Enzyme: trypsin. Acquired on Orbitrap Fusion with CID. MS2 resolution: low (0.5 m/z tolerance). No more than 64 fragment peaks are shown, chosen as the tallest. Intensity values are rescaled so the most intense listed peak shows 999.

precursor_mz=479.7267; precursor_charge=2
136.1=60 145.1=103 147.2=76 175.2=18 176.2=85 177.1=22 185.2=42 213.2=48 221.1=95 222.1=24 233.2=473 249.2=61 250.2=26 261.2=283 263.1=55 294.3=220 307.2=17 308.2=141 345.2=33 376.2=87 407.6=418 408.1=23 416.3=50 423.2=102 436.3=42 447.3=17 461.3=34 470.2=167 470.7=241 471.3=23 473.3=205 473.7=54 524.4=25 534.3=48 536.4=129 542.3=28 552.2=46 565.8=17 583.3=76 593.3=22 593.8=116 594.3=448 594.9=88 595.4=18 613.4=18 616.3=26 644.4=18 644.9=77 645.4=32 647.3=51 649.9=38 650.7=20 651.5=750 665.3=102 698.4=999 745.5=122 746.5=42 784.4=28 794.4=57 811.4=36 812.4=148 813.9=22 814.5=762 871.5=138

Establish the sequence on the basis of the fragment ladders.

The uncharged mass of the precursor at m/z 479.7267 (2+) is 957.439 Da.

y ladder, read from the C-terminal end, beginning with water plus a proton (19.018):
y1 147.2: +128.2 = K/Q
y2 294.3: +147.1 = F
y4 536.4: +242.1 = a gap, perhaps E + L/I, or K/Q + N
y5 651.5: +115.1 = D
y6 814.5: +163.0 = Y
y7 871.5: +57.0 = G
Interval from the last y ion to the full peptide (MH+): 86.9 = S

We read the b series from the N-terminus, starting from a proton (1.007):
b2 145.1: +144.1 = a gap, perhaps G + S
b3 308.2: +163.1 = Y
b4 423.2: +115.0 = D
b5 552.2: +129.0 = E
b6 665.3: +113.1 = L/I
b7 812.4: +147.1 = F
The gap from the last b ion to the whole peptide (MH+, less water) is 128.0, which corresponds to K/Q

Record: peptide SGYDEIFK, matched; mass 957.444 Da, calculated. These steps cannot tell L from I or K from Q.

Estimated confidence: 99%
Fragment annotation:
814.5 y6
651.5 y5
407.6 y6 2+
470.7 parent-H2O 2+
294.3 y2
812.4 b7
308.2 b3
871.5 y7
536.4 y4
145.1 b2
665.3 b6
423.2 b4
147.2 y1
136.1 Imm-Y
794.4 b7-H2O
647.3 b6-H2O
534.3 b5-H2O
552.2 b5
436.3 y7 2+
784.4 a7